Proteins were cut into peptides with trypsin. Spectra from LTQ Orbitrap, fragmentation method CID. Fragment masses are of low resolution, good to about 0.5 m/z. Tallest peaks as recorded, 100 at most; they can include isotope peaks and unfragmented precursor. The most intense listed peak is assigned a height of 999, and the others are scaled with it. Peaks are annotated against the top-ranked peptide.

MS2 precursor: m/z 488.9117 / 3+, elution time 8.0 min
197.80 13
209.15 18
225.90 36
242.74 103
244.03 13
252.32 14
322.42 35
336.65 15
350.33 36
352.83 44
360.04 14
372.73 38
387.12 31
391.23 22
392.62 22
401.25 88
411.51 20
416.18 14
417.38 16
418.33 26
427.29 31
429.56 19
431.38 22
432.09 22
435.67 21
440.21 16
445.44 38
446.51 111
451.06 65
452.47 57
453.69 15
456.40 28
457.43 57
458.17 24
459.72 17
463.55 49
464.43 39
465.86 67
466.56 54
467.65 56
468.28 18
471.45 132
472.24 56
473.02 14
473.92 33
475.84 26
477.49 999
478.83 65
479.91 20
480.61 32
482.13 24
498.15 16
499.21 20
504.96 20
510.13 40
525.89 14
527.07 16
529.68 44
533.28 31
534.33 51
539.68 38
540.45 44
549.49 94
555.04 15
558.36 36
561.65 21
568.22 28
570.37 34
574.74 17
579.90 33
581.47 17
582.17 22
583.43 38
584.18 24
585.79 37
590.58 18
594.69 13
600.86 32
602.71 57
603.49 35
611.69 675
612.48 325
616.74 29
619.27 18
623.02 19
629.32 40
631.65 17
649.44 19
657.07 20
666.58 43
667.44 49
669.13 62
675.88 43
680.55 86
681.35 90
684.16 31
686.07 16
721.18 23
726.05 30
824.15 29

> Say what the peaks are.
457.43 = y4, 558.36 = y5 +T, 387.12 = b4, 611.69 = y11²⁺ or b11²⁺

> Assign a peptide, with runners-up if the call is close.
NQGSQQTYTGRPK
Probability correct: 99%
Other candidates: none

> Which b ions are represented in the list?
b4.

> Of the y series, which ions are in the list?
y4 and y5.

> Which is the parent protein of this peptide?
Glucan endo-1,3-beta-D-glucosidase (Amuc_0724, B2UQ26), residues 45 to 57.